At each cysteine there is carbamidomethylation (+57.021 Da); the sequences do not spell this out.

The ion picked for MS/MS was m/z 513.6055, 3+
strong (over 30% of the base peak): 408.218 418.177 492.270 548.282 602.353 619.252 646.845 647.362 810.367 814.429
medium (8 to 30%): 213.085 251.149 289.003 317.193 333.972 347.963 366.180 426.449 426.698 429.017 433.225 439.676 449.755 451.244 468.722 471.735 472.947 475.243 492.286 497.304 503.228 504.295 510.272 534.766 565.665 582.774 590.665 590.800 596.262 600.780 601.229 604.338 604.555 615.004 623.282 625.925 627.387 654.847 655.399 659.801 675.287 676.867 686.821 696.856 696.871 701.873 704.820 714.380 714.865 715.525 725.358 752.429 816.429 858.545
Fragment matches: y6+ (602.353); y8+ +PD (814.429); y12++ (646.845); b6+ (725.358); b13++ (696.856); b5-CH4SO+ (548.282); precursor-CH4SO+++ (492.270)
Proposed sequence: M(+15.99)VIDHLPDPITGSK 0.90
Mods: oxidation on M1; Precursor error: +8.9 ppm; Share of listed intensity explained: 26%; Cleavages seen: 4 of 13; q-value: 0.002; Protein's organism: Candidatus Lokiarchaeum; Stretches of unproven order: M1-V2, I3-L6, P7-D8, P9-S13

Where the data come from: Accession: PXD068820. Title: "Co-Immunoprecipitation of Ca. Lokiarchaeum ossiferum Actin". Species sampled: Candidatus Lokiarchaeum ossiferum. The peptides come from proteins digested with trypsin. Measured on timsTOF HT.